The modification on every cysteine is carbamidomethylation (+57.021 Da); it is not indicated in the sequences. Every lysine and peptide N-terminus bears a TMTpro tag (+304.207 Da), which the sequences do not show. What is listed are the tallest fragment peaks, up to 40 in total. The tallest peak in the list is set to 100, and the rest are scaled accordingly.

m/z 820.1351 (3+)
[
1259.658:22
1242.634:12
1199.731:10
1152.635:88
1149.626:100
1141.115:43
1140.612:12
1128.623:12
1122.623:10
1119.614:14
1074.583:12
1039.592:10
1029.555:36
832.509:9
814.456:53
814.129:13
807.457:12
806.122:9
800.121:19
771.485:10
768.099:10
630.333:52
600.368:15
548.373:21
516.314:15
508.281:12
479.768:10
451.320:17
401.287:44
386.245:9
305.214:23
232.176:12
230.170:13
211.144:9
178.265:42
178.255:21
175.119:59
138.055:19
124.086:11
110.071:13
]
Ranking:
#1 FSLKDTEEEVRDIIR (fairly confident, 90%)
Modifications: only the fixed ones; Share of listed intensity explained: 36%; Bonds covered: 5 of 14; Precursor neutral mass: 2457.383 Da; Residues whose order the peaks leave open: F1-D5, T6-E9, V10-R11
Marked peaks:
[
1259.658:22 y10
1242.634:12 y10-NH3
1199.731:10 b5
1152.635:88 ?
1149.626:100 ?
1141.115:43 ?
1140.612:12 ?
1128.623:12 ?
1122.623:10 ?
1119.614:14 ?
1074.583:12 ?
1039.592:10 ?
1029.555:36 ?
832.509:9 ?
814.456:53 parent-NH3+++
814.129:13 parent-H2O+++
807.457:12 ?
806.122:9 ?
800.121:19 ?
771.485:10 y6
768.099:10 ?
630.333:52 y10++
600.368:15 b5++
548.373:21 ?
516.314:15 y4
508.281:12 ?
479.768:10 ?
451.320:17 ?
401.287:44 y3
386.245:9 y6++
305.214:23 cleaved tag
232.176:12 ?
230.170:13 ?
211.144:9 ?
178.265:42 ?
178.255:21 ?
175.119:59 y1
138.055:19 ?
124.086:11 ?
110.071:13 ?
]

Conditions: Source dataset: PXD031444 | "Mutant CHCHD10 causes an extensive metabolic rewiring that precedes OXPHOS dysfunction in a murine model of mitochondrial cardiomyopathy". organism=Mus musculus. Sample conditions: material: heart. Protein digestion was performed with trypsin. Spectra from Orbitrap Fusion Lumos, fragmentation method HCD.